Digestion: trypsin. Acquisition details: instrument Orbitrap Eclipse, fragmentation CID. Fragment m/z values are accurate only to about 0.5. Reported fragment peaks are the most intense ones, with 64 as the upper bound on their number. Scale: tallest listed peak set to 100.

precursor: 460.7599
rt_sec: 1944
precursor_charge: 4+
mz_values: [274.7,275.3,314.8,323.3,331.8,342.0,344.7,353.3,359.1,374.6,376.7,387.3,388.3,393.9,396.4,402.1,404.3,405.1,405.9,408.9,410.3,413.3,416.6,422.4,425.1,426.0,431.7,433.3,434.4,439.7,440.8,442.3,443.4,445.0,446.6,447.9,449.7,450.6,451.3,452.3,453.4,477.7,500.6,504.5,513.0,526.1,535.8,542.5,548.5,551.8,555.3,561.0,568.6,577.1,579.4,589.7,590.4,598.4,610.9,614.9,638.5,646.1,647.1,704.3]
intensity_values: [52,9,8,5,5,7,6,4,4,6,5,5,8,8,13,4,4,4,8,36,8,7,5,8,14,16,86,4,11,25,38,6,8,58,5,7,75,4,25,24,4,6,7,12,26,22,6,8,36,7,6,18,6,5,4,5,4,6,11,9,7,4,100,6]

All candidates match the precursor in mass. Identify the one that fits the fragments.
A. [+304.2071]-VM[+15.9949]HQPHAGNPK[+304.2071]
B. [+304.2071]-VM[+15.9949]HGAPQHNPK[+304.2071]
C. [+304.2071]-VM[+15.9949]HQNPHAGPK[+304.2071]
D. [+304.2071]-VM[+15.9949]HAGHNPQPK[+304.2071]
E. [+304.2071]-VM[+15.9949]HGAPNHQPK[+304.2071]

A
The matched b and y ions number 18 for A, 15 for B, 12 for C, 14 for D and 12 for E.

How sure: 98%
Peaks accounted for: b(9)²⁺ 647.1 | b(9)³⁺ 431.7 | y(2)²⁺ 274.7 | b(4)²⁺ 408.9 | y(2) 548.5 | y(7)²⁺ 513.0 | y(1) 451.3 | b(6)²⁺ 526.1 | y(1)-NH3 434.4 | b(8)³⁺ 393.9 | b(1) 404.3